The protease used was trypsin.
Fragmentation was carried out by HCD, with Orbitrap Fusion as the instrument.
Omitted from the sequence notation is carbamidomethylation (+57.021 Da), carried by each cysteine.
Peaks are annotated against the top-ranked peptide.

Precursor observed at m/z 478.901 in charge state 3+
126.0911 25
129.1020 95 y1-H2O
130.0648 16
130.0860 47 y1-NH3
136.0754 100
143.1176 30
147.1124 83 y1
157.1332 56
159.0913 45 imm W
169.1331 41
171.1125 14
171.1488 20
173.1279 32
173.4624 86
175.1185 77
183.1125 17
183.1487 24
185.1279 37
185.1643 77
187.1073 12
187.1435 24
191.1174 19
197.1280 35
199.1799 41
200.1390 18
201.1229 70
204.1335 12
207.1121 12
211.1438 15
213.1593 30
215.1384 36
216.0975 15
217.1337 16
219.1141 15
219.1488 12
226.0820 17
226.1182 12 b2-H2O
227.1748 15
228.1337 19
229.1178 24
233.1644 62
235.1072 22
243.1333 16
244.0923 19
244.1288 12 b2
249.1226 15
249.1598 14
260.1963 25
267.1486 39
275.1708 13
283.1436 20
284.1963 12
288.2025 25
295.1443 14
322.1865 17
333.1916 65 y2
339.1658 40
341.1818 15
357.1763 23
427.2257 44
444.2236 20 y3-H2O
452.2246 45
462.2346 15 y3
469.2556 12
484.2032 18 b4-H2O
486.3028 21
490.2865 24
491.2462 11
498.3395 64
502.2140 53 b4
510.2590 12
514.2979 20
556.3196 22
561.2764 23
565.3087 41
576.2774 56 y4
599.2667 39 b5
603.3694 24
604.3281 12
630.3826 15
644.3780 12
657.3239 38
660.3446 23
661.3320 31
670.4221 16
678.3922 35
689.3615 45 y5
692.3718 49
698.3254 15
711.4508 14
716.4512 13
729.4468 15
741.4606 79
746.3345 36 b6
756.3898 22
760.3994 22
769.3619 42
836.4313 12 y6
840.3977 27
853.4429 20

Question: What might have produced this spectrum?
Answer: KDEEPFLNEWK - secure